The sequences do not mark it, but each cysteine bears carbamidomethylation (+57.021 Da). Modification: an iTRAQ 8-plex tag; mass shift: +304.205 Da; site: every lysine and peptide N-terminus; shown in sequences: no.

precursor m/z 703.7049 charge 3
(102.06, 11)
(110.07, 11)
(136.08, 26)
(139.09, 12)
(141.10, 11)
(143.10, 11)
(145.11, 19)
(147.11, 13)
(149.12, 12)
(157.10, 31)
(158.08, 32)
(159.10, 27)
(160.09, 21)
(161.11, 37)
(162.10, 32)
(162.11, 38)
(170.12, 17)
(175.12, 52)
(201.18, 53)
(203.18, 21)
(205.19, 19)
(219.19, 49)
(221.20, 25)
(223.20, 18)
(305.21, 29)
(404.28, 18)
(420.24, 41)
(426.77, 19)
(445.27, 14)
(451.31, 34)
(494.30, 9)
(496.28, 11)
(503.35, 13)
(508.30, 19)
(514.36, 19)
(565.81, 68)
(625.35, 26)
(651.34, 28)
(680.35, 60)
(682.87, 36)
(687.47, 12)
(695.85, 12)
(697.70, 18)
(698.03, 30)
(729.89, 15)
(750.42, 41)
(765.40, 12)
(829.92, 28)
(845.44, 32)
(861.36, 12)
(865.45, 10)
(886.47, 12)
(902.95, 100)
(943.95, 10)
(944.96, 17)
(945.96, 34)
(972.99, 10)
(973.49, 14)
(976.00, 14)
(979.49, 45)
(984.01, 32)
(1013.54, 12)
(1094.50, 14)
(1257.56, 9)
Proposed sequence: DKYDNDVAELYR [very strong, 99%]
Share of listed intensity explained: 39%; Backbone bonds with an ion: 11 of 11; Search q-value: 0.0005; From protein: Arf-GAP domain-containing protein (PHATRDRAFT_50442, B7GE48); Residues: 115-126; Organism: Phaeodactylum tricornutum; Order taken from the database: none
Annotated peaks:
mz,ion
102.06,imm(E)
136.08,imm(Y)
175.12,y1
305.21,tag ion
420.24,b1
426.77,b2²⁺
508.30,b3²⁺
565.81,b4²⁺
651.34,y5
680.35,b6²⁺
697.70,precursor-H2O³⁺
698.03,precursor-NH3³⁺
729.89,b7²⁺
750.42,y6
765.40,b8²⁺
829.92,b9²⁺
845.44,y11²⁺
865.45,y7
886.47,b10²⁺
979.49,y8
1094.50,y9
1257.56,y10

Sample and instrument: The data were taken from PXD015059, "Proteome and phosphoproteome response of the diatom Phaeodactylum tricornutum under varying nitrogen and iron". Sample from Phaeodactylum tricornutum. The sample: material: cells. Proteins were subjected to digestion with trypsin. Data acquired on LTQ Orbitrap Velos.